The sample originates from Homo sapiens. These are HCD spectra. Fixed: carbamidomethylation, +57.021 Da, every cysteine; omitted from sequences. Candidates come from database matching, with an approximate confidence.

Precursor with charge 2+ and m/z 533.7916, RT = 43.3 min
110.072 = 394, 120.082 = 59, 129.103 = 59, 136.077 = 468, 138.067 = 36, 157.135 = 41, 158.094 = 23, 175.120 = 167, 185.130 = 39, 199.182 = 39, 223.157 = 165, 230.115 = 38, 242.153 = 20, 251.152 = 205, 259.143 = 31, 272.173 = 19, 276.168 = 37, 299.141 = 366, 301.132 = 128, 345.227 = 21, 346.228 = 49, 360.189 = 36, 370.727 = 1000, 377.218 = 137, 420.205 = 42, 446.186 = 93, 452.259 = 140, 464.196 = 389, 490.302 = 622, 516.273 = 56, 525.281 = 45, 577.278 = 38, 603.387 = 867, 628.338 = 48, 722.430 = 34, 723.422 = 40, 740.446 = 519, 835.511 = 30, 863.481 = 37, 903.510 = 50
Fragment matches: imm H at 110.072, imm Y at 136.077, y1-NH3 at 158.094, y1 at 175.120, internal HL-CO at 223.157, internal HL at 251.152, y2-NH3 at 259.143, y2 at 276.168, a2 at 299.141, internal YH at 301.132, y3-NH3 at 360.189, y6^2 at 370.727, y3 at 377.218, b3-H2O at 446.186, y7^2 at 452.259, b3 at 464.196, y4 at 490.302, precursor-NH3^2 at 525.281, b4 at 577.278, y5 at 603.387, y6-H2O at 722.430, y6-NH3 at 723.422, y6 at 740.446, y7 at 903.510
What it could be:
1) YYHLLTTR | firm, 99%
Chemical formula: C50H75N13O13 | Monoisotopic mass: 1065.5607 Da | Intensity explained: 90% | Cleavages seen: 7 of 7 | Protein: Protocadherin gamma-A5 (PCDHGA5, Q9Y5G8) | Taxon: Homo sapiens